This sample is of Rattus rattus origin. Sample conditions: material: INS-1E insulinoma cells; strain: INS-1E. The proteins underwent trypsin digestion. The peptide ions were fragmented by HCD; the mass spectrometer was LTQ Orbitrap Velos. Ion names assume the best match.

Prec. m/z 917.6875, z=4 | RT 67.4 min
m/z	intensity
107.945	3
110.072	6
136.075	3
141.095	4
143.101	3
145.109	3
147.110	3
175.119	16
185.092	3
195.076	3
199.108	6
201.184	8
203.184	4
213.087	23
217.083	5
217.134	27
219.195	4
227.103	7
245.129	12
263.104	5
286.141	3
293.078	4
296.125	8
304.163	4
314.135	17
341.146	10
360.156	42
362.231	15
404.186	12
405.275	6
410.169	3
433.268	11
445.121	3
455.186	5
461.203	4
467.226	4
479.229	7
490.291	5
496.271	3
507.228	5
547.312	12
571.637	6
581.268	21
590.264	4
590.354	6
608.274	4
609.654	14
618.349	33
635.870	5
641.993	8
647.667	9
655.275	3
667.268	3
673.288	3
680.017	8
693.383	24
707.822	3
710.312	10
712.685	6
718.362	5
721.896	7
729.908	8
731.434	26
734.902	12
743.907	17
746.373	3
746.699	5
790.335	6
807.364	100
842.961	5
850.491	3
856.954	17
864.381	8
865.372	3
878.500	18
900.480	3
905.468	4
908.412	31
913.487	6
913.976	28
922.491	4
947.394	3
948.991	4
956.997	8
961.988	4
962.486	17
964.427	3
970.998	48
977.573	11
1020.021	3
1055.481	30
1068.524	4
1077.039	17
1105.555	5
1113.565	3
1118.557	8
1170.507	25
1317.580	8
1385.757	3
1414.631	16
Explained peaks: y1 = 175.119; y2 = 304.163; y3 = 467.226; y4 = 581.268; y5 = 710.312; y6 = 807.364; y6(2+) = 404.186; y7 = 908.412; y8 = 1055.481; y9 = 1170.507; y10 = 1317.580; y11 = 1414.631; y11(2+) = 707.822; y14(2+) = 864.381; b1 = 362.231; b2 = 433.268; b3 = 490.291; b4 = 547.312; b5 = 618.349; b6 = 731.434; b7 = 878.500; b8 = 977.573; b10(2+) = 635.870; b11 = 1385.757; b11(2+) = 693.383; b12(2+) = 743.907; b12(3+) = 496.271; b14(2+) = 856.954; b14(3+) = 571.637; b15(2+) = 913.976; b15(3+) = 609.654; b16(2+) = 970.998; b16(3+) = 647.667; b17(3+) = 680.017; b18(2+) = 1077.039; b18(3+) = 718.362; y6-NH3 = 790.335; b12-H2O(2+) = 734.902; b15-NH3(2+) = 905.468; b16-H2O(2+) = 961.988; b16-NH3(2+) = 962.486; b18-NH3(2+) = 1068.524; b19-H2O(2+) = 1118.557; a2 = 405.275; a5 = 590.354; int PD-CO = 185.092; int TP = 199.108; int PD = 213.087; int DT = 217.083; int PF-CO = 217.134; int PE = 227.103; int PF = 245.129; int FD = 263.104; int DTP-H2O = 296.125; int DTP = 314.135; int PEN = 341.146; int PFD = 360.156; int FDF = 410.169; int PENN = 455.186; int DTPF = 461.203; int PFDF = 507.228; int PFDFT = 608.274; int PENNPD = 667.268; int PDTPFD = 673.288; imm H = 110.072; imm Y = 136.075
Possible sequences:
* [iTRAQ8plex]-GAGGALFVHRDTPENNPDTPFDFTPENYER	0.99
Chemical formula: C155[13C]7H235N44[15N]O53
Precursor error: -2.0 ppm
Matched intensity: 86%
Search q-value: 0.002
Protein: NADH dehydrogenase [ubiquinone] flavoprotein 2, mitochondrial (Ndufv2, P19234)
Position in protein: 32-61
Residues the ladder does not order: H9-R10, P13-E14